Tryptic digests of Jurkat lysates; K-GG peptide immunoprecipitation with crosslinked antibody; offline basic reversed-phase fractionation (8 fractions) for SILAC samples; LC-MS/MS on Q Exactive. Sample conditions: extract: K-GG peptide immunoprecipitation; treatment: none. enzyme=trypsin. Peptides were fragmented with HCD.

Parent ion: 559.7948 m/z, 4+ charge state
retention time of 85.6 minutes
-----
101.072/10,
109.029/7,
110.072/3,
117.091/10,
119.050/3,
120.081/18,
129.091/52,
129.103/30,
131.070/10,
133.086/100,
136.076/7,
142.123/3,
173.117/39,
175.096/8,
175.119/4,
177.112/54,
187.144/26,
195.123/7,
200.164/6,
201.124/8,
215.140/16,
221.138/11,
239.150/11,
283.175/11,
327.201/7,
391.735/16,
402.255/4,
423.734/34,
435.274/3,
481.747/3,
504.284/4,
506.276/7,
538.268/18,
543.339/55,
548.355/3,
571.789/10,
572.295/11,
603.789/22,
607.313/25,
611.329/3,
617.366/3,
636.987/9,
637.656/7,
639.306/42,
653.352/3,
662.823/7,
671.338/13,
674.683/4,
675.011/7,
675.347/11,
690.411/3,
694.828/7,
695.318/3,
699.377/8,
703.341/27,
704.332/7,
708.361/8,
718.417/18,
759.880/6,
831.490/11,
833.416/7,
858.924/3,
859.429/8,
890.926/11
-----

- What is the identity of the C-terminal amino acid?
  Arginine, i.e. R.

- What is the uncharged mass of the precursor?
  In daltons, 2235.150, from (m/z − 1.00728) × 4.

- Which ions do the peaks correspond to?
  175.12	y(1)
423.73	y(7)^2
538.27	y(9)^2
603.79	y(10)^2
639.31	y(11)^2
703.34	y(12)^2
759.88	y(13)^2
833.42	y(14)^2
890.93	y(15)^2
636.99	y(16)^3
674.68	y(17)^3
708.36	y(18)^3
215.14	b(2)
718.42	b(6)
831.49	b(7)
391.74	y(7)-64^2
571.79	y(10)-64^2
607.31	y(11)-64^2
671.34	y(12)-64^2
694.83	y(12)-17^2
858.92	y(15)-64^2
187.14	a(2)
504.28	int LKDF
101.07	imm(Q)
120.08	imm(F)
572.30	y(10)-64^2 M+1
675.01	y(17)^3 M+1
675.35	y(17)^3 M+2

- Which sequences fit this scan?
  ITLKDFLQAMNDIRPSAM[Oxidation]R (99%)